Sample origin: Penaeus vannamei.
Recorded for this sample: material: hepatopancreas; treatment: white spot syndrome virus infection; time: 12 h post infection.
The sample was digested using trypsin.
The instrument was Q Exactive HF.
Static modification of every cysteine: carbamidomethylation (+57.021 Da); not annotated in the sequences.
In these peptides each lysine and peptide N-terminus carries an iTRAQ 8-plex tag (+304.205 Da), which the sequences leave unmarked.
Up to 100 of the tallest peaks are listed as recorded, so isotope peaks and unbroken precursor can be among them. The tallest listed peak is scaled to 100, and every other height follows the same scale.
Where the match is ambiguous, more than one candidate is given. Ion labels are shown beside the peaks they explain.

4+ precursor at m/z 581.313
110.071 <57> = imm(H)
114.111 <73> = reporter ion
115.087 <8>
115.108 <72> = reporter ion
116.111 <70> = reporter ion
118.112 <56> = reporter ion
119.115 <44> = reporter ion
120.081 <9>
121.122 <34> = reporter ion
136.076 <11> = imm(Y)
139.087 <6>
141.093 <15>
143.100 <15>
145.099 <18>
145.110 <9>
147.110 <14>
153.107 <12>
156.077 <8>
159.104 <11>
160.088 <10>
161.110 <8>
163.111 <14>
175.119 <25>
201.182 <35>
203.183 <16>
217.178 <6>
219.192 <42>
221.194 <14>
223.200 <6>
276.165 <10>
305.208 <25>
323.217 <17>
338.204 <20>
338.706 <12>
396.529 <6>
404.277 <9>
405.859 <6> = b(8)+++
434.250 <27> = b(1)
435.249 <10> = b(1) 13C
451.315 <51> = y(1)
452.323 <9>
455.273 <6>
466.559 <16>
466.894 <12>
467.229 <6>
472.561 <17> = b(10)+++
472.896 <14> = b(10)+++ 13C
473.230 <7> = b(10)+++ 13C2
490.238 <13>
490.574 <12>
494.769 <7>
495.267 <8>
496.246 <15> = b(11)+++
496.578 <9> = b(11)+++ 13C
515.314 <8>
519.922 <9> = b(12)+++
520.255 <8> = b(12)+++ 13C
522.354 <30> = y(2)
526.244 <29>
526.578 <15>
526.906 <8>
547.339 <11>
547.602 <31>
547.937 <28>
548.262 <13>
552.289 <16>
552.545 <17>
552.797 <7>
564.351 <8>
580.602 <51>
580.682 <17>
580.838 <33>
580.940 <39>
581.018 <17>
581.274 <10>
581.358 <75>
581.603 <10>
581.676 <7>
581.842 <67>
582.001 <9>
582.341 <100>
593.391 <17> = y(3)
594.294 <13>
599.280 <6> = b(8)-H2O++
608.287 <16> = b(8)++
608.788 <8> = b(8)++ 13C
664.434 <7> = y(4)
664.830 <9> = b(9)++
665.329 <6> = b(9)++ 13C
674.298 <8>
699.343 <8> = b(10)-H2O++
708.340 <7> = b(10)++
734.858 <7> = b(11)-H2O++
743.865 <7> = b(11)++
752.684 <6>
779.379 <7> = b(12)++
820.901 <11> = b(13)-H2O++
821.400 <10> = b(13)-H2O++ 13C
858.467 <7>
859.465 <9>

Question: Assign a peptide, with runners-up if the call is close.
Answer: EAGHYDTHLSAATAAAK
Posterior probability: 0.99

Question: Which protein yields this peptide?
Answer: Protein disulfide-isomerase (C7M84_022855, A0A423U5I3), residues 295 to 311; it is shared, with other genes numbering 2.

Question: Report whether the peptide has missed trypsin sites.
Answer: The peptide contains none.

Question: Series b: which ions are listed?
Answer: b1, b8, b9, b10, b11 and b12.

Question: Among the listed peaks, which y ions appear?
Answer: y1, y2, y3 and y4.